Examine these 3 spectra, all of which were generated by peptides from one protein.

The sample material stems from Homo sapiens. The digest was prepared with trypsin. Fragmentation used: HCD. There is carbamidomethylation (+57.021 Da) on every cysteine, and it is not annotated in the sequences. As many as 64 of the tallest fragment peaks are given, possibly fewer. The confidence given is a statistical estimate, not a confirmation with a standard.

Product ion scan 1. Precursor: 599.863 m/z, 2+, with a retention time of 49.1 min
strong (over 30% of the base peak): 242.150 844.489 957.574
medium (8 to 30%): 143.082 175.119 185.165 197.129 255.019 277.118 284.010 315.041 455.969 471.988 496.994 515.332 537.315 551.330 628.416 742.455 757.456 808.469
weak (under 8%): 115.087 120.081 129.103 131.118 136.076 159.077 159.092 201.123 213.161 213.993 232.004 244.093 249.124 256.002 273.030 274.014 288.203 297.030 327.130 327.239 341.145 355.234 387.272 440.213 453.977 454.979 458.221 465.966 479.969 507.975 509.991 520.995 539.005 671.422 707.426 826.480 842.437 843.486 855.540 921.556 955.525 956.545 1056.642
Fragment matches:
| m/z | ion |
|---|---|
| 175.119 | y1 +R |
| 288.203 | y2 +L |
| 387.272 | y3 +V |
| 515.332 | y4 +Q |
| 628.416 | y5 +L |
| 757.456 | y6 +Q[Deamidated] |
| 844.489 | y7 +S |
| 957.574 | y8 +I |
| 1056.642 | y9 +V |
| 143.082 | b2 +AA |
| 242.150 | b3 +V |
| 355.234 | b4 +I |
| 826.480 | y7-H2O |
| 115.087 | a2 |
| 327.239 | a4 |
| 185.165 | int(VI-CO) |
| 201.123 | int(IS) |
| 213.161 | int(VI) |
| 458.221 | int(SQ[Deamidated]LQ) |
Leading candidate: AAVISQ[Deamidated]LQVLR - 0.99

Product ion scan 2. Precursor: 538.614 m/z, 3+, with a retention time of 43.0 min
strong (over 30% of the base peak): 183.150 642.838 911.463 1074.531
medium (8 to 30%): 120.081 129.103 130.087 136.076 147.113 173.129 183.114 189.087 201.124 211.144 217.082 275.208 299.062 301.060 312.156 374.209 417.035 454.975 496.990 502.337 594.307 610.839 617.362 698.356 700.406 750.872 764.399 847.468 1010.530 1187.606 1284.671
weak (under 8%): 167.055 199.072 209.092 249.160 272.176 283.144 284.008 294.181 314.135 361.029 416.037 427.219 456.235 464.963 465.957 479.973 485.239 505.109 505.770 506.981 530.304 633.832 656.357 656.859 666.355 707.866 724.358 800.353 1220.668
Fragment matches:
| m/z | ion |
|---|---|
| 147.113 | y1 +K |
| 275.208 | y2 +K |
| 502.337 | y4 +NL |
| 617.362 | y5 +D |
| 764.399 | y6 +M[Oxidation] |
| 911.463 | y7 +F |
| 456.235 | y7++ |
| 1074.531 | y8 +Y |
| 1187.606 | y9 +L |
| 594.307 | y9++ |
| 1284.671 | y10 +P |
| 642.838 | y10++ |
| 750.872 | y12++ +SE |
| 201.124 | b2 +IS |
| 427.219 | b4 +EP |
| 129.103 | y1-H2O |
| 130.087 | y1-NH3 |
| 847.468 | y7-CH4SO |
| 1010.530 | y8-CH4SO |
| 1220.668 | y10-CH4SO |
| 610.839 | y10-CH4SO++ |
| 633.832 | y10-H2O++ |
| 698.356 | y11-H2O++ |
| 183.114 | b2-H2O |
| 312.156 | b3-H2O |
| 173.129 | a2 |
| 183.150 | int(PL-CO) |
| 189.087 | int(SE-CO) |
| 199.072 | int(SE-H2O) |
| 211.144 | int(PL) |
| 217.082 | int(SE) |
| 314.135 | int(SEP) |
| 374.209 | int(PLY) |
| 120.081 | F immonium |
| 136.076 | Y immonium |
Leading candidate: ISEPLYFM[Oxidation]DNLKK - 0.99

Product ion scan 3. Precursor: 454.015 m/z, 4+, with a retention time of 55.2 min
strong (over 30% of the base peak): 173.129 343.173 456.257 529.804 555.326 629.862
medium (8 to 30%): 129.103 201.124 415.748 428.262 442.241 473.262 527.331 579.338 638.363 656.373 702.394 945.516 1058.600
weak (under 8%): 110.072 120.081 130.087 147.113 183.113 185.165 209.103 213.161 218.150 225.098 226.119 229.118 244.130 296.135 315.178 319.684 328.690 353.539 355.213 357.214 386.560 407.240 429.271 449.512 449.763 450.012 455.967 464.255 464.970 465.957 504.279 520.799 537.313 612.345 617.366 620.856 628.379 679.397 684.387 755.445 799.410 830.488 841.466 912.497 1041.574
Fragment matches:
| m/z | ion |
|---|---|
| 147.113 | y1 +K |
| 218.150 | y2 +A |
| 355.213 | y3 +H |
| 442.241 | y4 +S |
| 702.394 | y6 +FL |
| 830.488 | y7 +K |
| 415.748 | y7++ |
| 945.516 | y8 +D |
| 473.262 | y8++ |
| 1058.600 | y9 +L |
| 529.804 | y9++ |
| 353.539 | y9+++ |
| 579.338 | y10++ +V |
| 386.560 | y10+++ |
| 679.397 | y12++ +VT |
| 343.173 | b3 +RGE |
| 456.257 | b4 +L |
| 555.326 | b5 +V |
| 656.373 | b6 +T |
| 328.690 | b6++ |
| 755.445 | b7 +V |
| 629.862 | b11++ |
| 129.103 | y1-H2O |
| 130.087 | y1-NH3 |
| 201.124 | y2-NH3 |
| 684.387 | y6-H2O |
| 464.255 | y8-H2O++ |
| 1041.574 | y9-NH3 |
| 520.799 | y9-H2O++ |
| 537.313 | b5-H2O |
| 638.363 | b6-H2O |
| 319.684 | b6-H2O++ |
| 620.856 | b11-H2O++ |
| 315.178 | a3 |
| 428.262 | a4 |
| 527.331 | a5 |
| 628.379 | a6 |
| 449.512 | p-H2O++++ |
| 185.165 | int(LV-CO) |
| 209.103 | int(HA) |
| 213.161 | int(LV) |
| 225.098 | int(SH) |
| 229.118 | int(LD) |
| 244.130 | int(DK) |
| 296.135 | int(SHA) |
| 357.214 | int(LDK) |
| 504.279 | int(LDKF) |
| 110.072 | H immonium |
| 120.081 | F immonium |
| 449.763 | p-H2O++++ M+1 |
| 450.012 | p-H2O++++ M+2 |
Leading candidate: RGELVTVLDKFLSHAK - 0.99

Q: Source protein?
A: Long-chain fatty acid transport protein 6 (SLC27A6, Q9Y2P4).

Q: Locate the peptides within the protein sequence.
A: RGELVTVLDKFLSHAK (50-65), AAVISQLQVLR (233-243), ISEPLYFMDNLKK (587-599).

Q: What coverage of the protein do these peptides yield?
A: 6% of the protein: 40 of 619 residues.